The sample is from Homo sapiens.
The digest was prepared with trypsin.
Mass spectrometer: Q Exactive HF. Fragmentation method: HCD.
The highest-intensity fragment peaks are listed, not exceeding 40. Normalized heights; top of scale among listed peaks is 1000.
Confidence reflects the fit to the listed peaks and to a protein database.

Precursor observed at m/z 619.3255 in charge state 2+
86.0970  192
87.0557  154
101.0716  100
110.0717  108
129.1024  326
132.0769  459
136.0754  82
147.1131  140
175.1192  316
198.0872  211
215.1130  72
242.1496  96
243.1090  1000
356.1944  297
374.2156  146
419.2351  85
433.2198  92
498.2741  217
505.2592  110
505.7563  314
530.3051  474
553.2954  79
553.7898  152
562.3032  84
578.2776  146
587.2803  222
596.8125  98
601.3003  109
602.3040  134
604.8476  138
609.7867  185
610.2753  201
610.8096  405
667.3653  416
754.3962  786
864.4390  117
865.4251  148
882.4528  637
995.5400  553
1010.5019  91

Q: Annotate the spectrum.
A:
| m/z | ion |
|---|---|
| 175.12 | y1+ |
| 374.22 | y3+ |
| 530.31 | y5+ |
| 667.37 | y6+ |
| 754.40 | y7+ |
| 882.45 | y8+ |
| 995.54 | y9+ |
| 498.27 | y9++ |
| 562.30 | y10++ |
| 243.11 | b2+ |
| 356.19 | b3+ |
| 864.44 | b8+ |
| 865.43 | y8-NH3+ |
| 433.22 | y8-NH3++ |
| 553.30 | y10-H2O++ |
| 553.79 | y10-NH3++ |
| 87.06 | a1+ |
| 215.11 | a2+ |
| 610.81 | parent-NH3++ |
| 242.15 | QL internal |
| 86.10 | imm(L/I) |
| 101.07 | imm(Q) |
| 110.07 | imm(H) |

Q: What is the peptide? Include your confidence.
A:
1) (cam)-GQLQSHGVQAR - fairly high

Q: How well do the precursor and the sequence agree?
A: Theoretical m/z 619.3234; mass error +3.3 ppm.

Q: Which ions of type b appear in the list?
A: b2, b3 and b8.

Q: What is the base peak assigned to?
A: The peak at m/z 243.1090 is assigned to b2+, which represents the first 2 residues (GQ), charge 1+.